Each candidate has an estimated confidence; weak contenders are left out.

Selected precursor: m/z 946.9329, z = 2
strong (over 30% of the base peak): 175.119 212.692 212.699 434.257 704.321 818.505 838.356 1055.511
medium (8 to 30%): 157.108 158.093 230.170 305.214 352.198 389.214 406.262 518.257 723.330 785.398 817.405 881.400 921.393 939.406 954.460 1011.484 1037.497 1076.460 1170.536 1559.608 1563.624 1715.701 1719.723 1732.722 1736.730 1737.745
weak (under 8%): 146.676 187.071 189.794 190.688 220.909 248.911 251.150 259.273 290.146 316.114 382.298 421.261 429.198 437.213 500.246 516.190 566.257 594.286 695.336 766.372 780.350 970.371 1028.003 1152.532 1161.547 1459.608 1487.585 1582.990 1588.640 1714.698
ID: (+304.21)-EC(+57.02)EDTHLGEEVDR
Est. probability: 99%
Modified residues: a TMTpro tag on the N-terminus and carbamidomethylation on C2
Molecular formula: C70[13C]7H122N20[15N]2O31S
Error: -1.6 ppm
Explained intensity: 59%
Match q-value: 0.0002
Taxon: Rattus norvegicus
Fragment matches:
175.119	y1 +R
290.146	y2 +D
389.214	y3 +V
518.257	y4 +E
704.321	y6 +GE
817.405	y7 +L
954.460	y8 +H
1055.511	y9 +T
1170.536	y10 +D
1459.608	y12 +C(+57.02)E
434.257	b1 +(+304.21)-E
594.286	b2 +C(+57.02)
723.330	b3 +E
838.356	b4 +D
939.406	b5 +T
1076.460	b6 +H
157.108	y1-H2O
158.093	y1-NH3
500.246	y4-H2O
1037.497	y9-H2O
1152.532	y10-H2O
921.393	b5-H2O
406.262	a1
695.336	a3
187.071	GE internal
251.150	HL internal
316.114	GEE internal
352.198	THL internal
429.198	LGEE internal
437.213	HLGE internal
305.214	cleaved tag

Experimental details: The sample was prepared from Rattus norvegicus. The sample: material: whole brain. Proteins were digested with trypsin. Precursors were fragmented using HCD; instrument: Orbitrap Fusion.